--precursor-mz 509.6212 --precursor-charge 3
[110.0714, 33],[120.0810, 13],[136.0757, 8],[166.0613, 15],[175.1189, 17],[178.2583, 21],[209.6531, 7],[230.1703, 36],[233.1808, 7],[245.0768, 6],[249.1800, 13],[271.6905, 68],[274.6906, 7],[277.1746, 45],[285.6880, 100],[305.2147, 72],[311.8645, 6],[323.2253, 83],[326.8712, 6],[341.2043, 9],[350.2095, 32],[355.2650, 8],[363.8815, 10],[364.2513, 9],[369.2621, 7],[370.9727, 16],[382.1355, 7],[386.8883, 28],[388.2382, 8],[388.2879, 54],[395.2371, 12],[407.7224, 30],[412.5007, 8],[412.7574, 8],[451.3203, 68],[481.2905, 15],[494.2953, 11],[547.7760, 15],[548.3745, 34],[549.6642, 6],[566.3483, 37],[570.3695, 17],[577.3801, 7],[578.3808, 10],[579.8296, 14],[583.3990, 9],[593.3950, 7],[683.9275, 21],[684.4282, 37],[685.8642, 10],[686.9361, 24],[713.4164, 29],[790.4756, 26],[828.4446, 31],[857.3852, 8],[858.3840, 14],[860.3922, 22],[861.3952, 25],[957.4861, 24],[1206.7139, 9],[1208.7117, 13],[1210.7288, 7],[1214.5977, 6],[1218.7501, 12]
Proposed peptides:
1) (tmtpro)-KHEDFDK(tmtpro): 0.55
2) K(tmtpro)HEDFDK(tmtpro): 0.40
Same sequence; the site is what is uncertain.
From protein: Spectrin alpha chain, non-erythrocytic 1 (Sptan1, P16546); Residues: 1486-1492; Neutral mass: 1525.842 Da
Interpreted peaks, assuming the first: y(1) = 451.3203, y(2) = 566.3483, y(3) = 713.4164, y(4) = 828.4446, y(5) = 957.4861, y(6)^2 = 547.7760, b(2) = 570.3695, b(2)^2 = 285.6880, b(3)^2 = 350.2095, b(4)^2 = 407.7224, b(2)-NH3^2 = 277.1746, b(3)-H2O^2 = 341.2043, int HED = 382.1355, imm(H) = 110.0714, imm(F) = 120.0810, intact tag = 305.2147

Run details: The sample analysed here came from Mus musculus. Digestion: trypsin. These are HCD spectra acquired on Orbitrap Fusion Lumos.